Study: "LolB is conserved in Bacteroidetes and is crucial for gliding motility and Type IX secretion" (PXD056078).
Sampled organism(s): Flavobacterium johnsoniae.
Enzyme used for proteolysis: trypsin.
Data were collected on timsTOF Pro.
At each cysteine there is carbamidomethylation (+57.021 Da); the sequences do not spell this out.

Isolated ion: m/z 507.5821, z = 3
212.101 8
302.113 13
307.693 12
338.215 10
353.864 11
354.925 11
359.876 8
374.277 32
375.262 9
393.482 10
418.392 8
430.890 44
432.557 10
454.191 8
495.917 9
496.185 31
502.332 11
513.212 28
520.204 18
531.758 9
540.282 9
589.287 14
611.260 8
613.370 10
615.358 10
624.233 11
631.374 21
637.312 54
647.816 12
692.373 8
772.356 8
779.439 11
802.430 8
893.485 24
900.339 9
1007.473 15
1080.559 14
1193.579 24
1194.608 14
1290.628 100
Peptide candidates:
- ETPNWDFEQVKK | very high, 99%
Calculated mass: 1519.7307 Da; Intensity explained: 49%; Bonds covered: 7 of 11; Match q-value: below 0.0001; Observed mass: 1519.724 Da
Fragment assignments: 374.277 (y3) | 502.332 (y4) | 631.374 (y5) | 893.485 (y7) | 540.282 (y8^2+) | 1193.579 (y9) | 1290.628 (y10) | 613.370 (y5-18) | 531.758 (y8-17^2+) | 637.312 (y10-17^2+) | 212.101 (PN internal) | 302.113 (WD internal) | 520.204 (DFEQ internal)